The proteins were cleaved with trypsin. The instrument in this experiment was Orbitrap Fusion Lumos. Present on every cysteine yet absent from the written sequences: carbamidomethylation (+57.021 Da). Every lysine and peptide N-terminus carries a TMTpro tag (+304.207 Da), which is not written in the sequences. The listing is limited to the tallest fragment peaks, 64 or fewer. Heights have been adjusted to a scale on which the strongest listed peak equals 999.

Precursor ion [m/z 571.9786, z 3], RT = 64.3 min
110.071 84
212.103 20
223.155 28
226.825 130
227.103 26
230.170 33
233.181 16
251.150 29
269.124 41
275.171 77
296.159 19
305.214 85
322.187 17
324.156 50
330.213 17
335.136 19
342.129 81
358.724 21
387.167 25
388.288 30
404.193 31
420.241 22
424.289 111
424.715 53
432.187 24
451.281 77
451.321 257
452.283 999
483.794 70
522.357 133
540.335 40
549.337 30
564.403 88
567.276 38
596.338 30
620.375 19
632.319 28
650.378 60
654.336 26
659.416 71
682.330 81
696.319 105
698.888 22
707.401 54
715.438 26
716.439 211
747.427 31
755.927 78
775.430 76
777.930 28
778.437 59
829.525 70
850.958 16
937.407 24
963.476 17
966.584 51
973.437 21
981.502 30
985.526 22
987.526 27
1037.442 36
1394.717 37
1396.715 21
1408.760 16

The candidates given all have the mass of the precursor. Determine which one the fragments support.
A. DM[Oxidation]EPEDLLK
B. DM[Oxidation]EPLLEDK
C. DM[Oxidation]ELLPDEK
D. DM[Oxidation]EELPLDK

A fits best. b and y ions matched: 6 for A, 4 for B, 4 for C and 4 for D.

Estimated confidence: confident, 99%
Marked peaks:
451.32: y1
564.40: y2
420.24: b1
567.28: b2
696.32: b3
1037.44: b6
632.32: b3-CH4SO
973.44: b6-CH4SO
342.13: int. PED
305.21: tag ion
Probably mixed in: FPPEPNGYLHLGHAK/4 at m/z 572.07, with y2 522.36, b2 549.34, y3 659.42, y4 716.44, b4 775.43, y5 829.53, y6 966.58